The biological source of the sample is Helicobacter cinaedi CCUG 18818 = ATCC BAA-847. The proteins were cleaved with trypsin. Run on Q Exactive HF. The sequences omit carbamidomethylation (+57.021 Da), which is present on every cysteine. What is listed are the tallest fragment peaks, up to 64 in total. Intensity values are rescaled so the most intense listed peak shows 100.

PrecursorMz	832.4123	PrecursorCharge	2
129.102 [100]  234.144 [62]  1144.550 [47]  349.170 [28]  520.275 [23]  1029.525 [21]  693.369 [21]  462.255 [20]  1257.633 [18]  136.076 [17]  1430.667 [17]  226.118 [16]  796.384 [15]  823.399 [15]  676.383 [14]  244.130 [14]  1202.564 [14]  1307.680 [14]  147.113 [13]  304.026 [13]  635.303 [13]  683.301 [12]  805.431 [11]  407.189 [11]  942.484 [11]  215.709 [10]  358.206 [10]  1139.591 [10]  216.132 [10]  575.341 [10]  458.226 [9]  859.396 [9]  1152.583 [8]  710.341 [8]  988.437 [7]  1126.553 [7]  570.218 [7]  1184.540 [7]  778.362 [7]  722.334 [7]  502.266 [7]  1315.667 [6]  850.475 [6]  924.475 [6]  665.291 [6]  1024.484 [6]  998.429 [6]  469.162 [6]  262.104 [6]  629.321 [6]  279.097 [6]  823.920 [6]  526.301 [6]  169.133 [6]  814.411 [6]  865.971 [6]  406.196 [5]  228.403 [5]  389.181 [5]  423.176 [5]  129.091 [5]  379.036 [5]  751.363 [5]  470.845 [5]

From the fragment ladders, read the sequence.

The precursor ion (m/z 832.4123, charge 2+) has a neutral mass of 1662.810 Da.

The y-ion series, read from the C-terminus, with a start of 19.018 (water plus a proton):
y1 147.113: +128.095 = K
y2 234.144: +87.031 = S
y3 349.170: +115.026 = D
y4 462.255: +113.085 = L/I
y5 575.341: +113.086 = L/I
y6 676.383: +101.042 = T
y7 805.431: +129.048 = E
y8 942.484: +137.053 = H
y9 1029.525: +87.041 = S
y10 1144.550: +115.025 = D
y11 1257.633: +113.083 = L/I
From the last y ion up to MH+: 406.18 = residues left unassigned

Reading the b ions from the N-terminus, with a proton (1.007) as the start:
b2 279.097: +278.090 = possibly D + Y, or F + M, or M + M(+15.99) (order not shown)
b3 407.189: +128.092 = K
b4 520.275: +113.086 = L/I
b5 635.303: +115.028 = D
b6 722.334: +87.031 = S
b7 859.396: +137.062 = H
b8 988.437: +129.041 = E
b10 1202.564: +214.127 = possibly L/I + T (order not shown)
b11 1315.667: +113.103 = L/I
Difference between MH+ less water and the last b ion: 330.14 = residues left unassigned

These steps get as far as {278.090}KLDSHETLLDSK, leaving the gaps open. I and L are not distinguished.

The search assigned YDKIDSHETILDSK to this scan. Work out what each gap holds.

Gap 278.090 -> YD (278.090)
Total: 1662.810 Da calculated, 1662.810 Da from the precursor.

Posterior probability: 0.99
Peak annotations:
ion	m/z
y1	147.11
y2	234.14
y3	349.17
y4	462.26
y5	575.34
y6	676.38
y7	805.43
y8	942.48
y9	1029.53
y10	1144.55
y11	1257.63
y11++	629.32
y12++	693.37
b2	279.10
b3	407.19
b4	520.28
b5	635.30
b6	722.33
b7	859.40
b8	988.44
b10	1202.56
b11	1315.67
b12	1430.67
y1-H2O	129.10
y2-H2O	216.13
y8-H2O	924.48
y10-H2O	1126.55
b3-H2O	389.18
b4-H2O	502.27
b10-H2O	1184.54
precursor-H2O++	823.40
internal-DK	244.13
imm(Y)	136.08